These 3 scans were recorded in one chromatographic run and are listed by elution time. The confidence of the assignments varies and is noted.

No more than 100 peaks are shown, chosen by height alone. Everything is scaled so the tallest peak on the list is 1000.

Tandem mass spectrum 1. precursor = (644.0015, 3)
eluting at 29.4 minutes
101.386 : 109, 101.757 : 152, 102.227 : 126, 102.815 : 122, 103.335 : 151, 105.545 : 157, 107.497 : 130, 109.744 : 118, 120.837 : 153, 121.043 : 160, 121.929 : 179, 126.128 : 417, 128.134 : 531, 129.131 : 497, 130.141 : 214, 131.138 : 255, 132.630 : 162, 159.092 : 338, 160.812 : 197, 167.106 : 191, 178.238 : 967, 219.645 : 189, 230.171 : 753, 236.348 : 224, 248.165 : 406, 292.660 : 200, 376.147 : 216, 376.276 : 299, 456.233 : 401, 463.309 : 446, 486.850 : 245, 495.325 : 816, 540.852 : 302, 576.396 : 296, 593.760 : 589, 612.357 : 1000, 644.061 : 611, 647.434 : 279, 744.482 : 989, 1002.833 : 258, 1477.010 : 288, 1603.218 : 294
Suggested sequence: K(tmt)HWDDC(cam)DPALSK(tmt)
Confidence: leaning, 70%
Other possibilities: (tmt)-KHWDDC(cam)DPALSK(tmt) (doubtful, 25%)
The peaks do not settle the modification site.
Assignments (first sequence):
- 126.128: tag reporter
- 128.134: tag reporter
- 129.131: tag reporter
- 130.141: tag reporter
- 131.138: tag reporter
- 159.092: Imm-W
- 230.171: cleaved tag
- 248.165: b2++
- 376.276: y1
- 456.233: b5++
- 463.309: y2
- 495.325: b2
- 576.396: y3
- 593.760: b7++
- 647.434: y4
- 744.482: y5

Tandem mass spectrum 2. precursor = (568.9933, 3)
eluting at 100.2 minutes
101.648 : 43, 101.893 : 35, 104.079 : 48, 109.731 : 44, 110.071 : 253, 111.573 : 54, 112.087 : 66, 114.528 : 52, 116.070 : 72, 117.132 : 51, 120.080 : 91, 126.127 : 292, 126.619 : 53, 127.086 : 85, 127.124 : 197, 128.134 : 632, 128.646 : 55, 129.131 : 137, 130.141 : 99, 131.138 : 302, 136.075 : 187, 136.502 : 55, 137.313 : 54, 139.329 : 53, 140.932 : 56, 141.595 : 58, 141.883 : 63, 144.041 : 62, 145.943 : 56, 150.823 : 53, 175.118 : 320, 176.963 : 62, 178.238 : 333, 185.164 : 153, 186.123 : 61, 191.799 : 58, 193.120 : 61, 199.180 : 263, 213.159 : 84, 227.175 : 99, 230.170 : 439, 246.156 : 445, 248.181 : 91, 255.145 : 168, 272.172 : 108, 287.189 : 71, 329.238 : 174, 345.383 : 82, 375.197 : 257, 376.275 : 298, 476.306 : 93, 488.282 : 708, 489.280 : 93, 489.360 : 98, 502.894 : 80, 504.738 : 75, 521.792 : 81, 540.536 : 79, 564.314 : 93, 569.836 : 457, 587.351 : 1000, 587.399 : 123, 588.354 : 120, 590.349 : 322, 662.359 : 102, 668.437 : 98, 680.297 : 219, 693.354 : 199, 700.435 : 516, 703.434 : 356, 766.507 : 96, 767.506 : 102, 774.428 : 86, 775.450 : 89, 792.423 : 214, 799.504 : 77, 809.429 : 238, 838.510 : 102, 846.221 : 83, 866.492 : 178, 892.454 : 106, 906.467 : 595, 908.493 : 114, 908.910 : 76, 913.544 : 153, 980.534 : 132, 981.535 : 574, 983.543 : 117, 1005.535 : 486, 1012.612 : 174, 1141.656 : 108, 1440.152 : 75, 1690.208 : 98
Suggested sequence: LLAEHEVNVLVLEAR
Confidence: confident, 99%
Assignments:
- 110.071: Imm-H
- 112.087: Imm-R-NH3
- 126.127: tag reporter
- 127.124: tag reporter
- 128.134: tag reporter
- 129.131: tag reporter
- 130.141: tag reporter
- 131.138: tag reporter
- 175.118: y1
- 185.164: int. VL-CO
- 199.180: a2
- 213.159: int. VL
- 227.175: b2
- 246.156: y2
- 375.197: y3
- 488.282: y4
- 564.314: b5
- 587.351: y5
- 588.354: y5 isotope
- 693.354: b6
- 700.435: y6
- 792.423: b7
- 799.504: y7
- 906.467: b8
- 913.544: y8
- 1005.535: b9
- 1012.612: y9
- 1141.656: y10

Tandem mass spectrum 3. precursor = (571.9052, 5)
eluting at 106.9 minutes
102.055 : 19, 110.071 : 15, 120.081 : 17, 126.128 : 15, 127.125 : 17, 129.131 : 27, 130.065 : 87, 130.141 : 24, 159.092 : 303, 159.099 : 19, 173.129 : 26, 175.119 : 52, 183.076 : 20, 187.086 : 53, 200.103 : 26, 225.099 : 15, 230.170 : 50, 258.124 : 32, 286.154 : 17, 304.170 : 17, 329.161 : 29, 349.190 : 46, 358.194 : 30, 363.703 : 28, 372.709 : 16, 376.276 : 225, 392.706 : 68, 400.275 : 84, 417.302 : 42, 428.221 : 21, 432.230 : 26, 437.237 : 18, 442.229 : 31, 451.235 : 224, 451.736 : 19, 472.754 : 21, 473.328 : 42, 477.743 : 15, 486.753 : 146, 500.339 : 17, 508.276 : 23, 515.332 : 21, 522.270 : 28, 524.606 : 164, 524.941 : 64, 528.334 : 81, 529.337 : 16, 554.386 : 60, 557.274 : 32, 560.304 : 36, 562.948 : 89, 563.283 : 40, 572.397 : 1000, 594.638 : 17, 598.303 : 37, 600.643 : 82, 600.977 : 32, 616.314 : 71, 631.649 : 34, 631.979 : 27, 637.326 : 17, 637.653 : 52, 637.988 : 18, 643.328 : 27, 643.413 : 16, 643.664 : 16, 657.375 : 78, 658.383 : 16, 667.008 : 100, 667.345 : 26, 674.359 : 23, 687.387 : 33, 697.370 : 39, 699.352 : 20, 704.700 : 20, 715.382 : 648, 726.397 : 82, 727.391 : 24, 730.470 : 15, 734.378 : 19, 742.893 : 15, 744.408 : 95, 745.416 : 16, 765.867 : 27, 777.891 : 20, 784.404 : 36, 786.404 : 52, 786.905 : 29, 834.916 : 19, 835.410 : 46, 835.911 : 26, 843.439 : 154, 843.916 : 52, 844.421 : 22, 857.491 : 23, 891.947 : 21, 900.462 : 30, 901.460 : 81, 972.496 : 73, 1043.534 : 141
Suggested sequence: (tmt)-GLQESLAQLN(deam)SHLDRQVEEFRR
Confidence: confident, 98%
Assignments:
- 102.055: Imm-E
- 110.071: Imm-H
- 120.081: Imm-F
- 126.128: tag reporter
- 127.125: tag reporter
- 129.131: tag reporter
- 130.141: tag reporter
- 175.119: y1
- 230.170: cleaved tag
- 304.170: y4++
- 400.275: b2
- 500.339: a3
- 524.606: y12+++
- 524.941: y12+++ isotope
- 528.334: b3
- 529.337: b3 isotope
- 560.304: y8++
- 562.948: y13+++
- 563.283: y13+++ isotope
- 600.643: y14+++
- 600.977: y14+++ isotope
- 643.328: y15+++
- 643.664: y15+++ isotope
- 657.375: b4
- 658.383: b4 isotope
- 667.008: y16+++
- 667.345: y16+++ isotope
- 674.359: y10++
- 704.700: y17+++
- 726.397: b5-H2O
- 734.378: y11-NH3++
- 742.893: y11++
- 744.408: b5
- 745.416: b5 isotope
- 777.891: y12-NH3++
- 786.404: y12++
- 786.905: y12++ isotope
- 834.916: y13-H2O++
- 835.410: y13-NH3++
- 835.911: y13-NH3++ isotope
- 843.916: y13++
- 844.421: y13++ isotope
- 857.491: b6
- 891.947: y14-NH3++
- 900.462: y14++

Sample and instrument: The sample was prepared from Felis catus. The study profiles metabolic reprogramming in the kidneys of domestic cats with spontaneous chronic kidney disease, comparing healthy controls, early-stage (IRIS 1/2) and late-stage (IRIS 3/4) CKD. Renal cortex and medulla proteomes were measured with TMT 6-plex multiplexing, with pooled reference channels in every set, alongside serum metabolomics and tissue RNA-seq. Sample details: material: kidney medulla. The protease used was trypsin. MS instrument: Orbitrap Fusion Lumos.